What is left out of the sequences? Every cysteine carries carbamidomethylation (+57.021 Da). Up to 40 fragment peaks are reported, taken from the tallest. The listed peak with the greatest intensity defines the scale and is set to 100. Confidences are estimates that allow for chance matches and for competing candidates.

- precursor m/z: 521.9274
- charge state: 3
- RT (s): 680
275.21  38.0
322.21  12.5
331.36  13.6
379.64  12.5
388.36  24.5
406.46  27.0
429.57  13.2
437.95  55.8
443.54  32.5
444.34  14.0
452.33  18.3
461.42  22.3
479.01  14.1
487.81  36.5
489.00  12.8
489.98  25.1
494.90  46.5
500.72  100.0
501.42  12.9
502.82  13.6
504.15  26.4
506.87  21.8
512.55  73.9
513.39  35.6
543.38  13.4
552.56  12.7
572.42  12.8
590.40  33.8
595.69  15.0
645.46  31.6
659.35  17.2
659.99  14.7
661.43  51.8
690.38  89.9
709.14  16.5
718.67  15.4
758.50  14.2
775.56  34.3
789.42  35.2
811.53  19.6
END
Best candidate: M(ox)VKDAEVNAEADKK
Reliability: confident
Formula: C64H110N18O25S
Theoretical neutral mass: 1562.7610 Da
Error: -0.4 ppm
Intensity explained: 51%
Bonds covered: 9 of 13
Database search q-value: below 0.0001
Protein: Chaperone protein DnaK (dnaK, A6QHC3)
Location: 485-498
Measured neutral mass: 1562.760 Da
Stretches of unproven order: D4-E6, A11-D12
Peak assignments:
690.38	b6
437.95	y8 2+
661.43	y6
275.21	y2
487.81	b9 2+
789.42	b7
775.56	y7
590.40	y5
645.46	b12 2+
388.36	y7 2+
461.42	y4
452.33	b8 2+
659.35	y12 2+
709.14	y13 2+
595.69	y11 2+
479.01	b9-H2O 2+
331.36	y6 2+
543.38	b10-H2O 2+ or b5-H2O
552.56	b10 2+

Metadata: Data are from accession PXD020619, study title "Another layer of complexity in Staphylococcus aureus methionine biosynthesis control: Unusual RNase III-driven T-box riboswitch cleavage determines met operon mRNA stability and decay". The sample comes from Staphylococcus aureus subsp. aureus str. Newman. The sample: strain: Newman; material: cells; medium: chemically defined medium without methionine; treatment: methionine addition after methionine deprivation; dose: 10 mM methionine; time: 60 min after methionine addition; method: Orbitrap Elite, label-free. The peptides result from digestion with trypsin. Fragmented using CID. Fragments were measured at unit resolution, so match them within 0.5 m/z.